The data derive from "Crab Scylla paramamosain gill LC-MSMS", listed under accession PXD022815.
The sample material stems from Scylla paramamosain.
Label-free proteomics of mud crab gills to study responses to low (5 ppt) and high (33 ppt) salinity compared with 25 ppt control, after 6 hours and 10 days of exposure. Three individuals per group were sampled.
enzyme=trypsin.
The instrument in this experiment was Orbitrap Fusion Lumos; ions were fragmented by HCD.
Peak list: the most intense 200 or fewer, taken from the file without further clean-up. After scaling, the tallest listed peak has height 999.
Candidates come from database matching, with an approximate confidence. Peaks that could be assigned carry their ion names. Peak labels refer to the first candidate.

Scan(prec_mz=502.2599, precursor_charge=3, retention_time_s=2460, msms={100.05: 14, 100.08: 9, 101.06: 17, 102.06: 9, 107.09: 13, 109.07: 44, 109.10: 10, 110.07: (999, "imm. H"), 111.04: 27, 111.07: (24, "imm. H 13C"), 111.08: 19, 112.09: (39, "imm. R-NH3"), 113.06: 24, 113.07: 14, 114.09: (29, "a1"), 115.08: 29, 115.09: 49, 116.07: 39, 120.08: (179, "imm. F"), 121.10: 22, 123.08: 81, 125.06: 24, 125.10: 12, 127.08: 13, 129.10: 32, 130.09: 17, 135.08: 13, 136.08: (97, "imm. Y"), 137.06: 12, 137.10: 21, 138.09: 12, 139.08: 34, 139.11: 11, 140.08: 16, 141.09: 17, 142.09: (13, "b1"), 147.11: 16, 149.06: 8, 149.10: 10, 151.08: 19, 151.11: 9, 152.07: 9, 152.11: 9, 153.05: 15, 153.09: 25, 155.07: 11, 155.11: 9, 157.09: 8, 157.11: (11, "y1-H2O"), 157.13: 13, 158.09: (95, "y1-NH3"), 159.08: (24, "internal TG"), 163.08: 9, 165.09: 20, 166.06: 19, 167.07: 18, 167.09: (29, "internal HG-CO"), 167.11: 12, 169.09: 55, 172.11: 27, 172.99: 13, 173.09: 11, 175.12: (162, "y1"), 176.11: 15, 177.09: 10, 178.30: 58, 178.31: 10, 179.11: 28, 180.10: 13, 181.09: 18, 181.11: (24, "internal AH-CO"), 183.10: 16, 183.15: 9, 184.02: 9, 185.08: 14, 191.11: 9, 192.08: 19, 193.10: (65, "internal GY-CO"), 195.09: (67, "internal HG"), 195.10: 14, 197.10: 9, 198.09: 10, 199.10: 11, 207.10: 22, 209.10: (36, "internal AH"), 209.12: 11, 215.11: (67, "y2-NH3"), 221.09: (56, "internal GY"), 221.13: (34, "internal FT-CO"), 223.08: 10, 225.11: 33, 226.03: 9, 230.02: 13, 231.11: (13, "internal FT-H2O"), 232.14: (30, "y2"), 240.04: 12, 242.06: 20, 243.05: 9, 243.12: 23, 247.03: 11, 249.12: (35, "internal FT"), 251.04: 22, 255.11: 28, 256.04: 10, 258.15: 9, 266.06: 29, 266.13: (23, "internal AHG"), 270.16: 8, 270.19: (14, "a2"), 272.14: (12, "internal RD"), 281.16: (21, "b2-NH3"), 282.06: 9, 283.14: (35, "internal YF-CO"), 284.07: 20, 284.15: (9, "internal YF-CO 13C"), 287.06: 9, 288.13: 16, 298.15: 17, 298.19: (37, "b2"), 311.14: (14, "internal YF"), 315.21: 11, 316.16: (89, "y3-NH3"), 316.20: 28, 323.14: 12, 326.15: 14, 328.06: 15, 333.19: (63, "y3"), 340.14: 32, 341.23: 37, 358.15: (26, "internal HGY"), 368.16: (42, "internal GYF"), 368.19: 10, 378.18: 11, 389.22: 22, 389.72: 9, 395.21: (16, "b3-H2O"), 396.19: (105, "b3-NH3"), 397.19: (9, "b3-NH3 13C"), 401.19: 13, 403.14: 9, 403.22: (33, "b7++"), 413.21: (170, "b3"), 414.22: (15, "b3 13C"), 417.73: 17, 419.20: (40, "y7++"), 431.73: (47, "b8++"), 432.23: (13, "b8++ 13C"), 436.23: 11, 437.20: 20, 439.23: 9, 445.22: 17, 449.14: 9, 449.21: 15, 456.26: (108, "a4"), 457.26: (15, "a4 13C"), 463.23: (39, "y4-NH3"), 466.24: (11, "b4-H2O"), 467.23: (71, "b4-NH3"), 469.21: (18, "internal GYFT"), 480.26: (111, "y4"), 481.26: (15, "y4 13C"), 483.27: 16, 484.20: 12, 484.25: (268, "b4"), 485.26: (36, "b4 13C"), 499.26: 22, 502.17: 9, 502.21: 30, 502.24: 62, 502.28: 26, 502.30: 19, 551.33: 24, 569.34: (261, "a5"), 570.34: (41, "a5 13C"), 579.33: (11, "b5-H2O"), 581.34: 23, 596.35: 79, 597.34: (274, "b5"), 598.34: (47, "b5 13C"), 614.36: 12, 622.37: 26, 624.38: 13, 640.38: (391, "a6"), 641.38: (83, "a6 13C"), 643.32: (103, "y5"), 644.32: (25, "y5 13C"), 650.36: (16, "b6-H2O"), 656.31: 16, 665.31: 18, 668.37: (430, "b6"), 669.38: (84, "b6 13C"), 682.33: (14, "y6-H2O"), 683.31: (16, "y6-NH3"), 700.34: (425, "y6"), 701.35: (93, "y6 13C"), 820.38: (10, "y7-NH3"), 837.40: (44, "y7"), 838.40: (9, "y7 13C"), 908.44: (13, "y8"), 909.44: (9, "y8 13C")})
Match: (+27.99)-IRDAIAHGYFTGR
Assignment confidence: 90%
Modified residues: formylation on the N-terminus
Chemical formula: C67H101N21O19
Calculated mass: 1503.7583 Da
Precursor mass error: -0.3 ppm
Explained intensity: 72%
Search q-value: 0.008
Measured neutral mass: 1503.758 Da
Residues the ladder does not order: none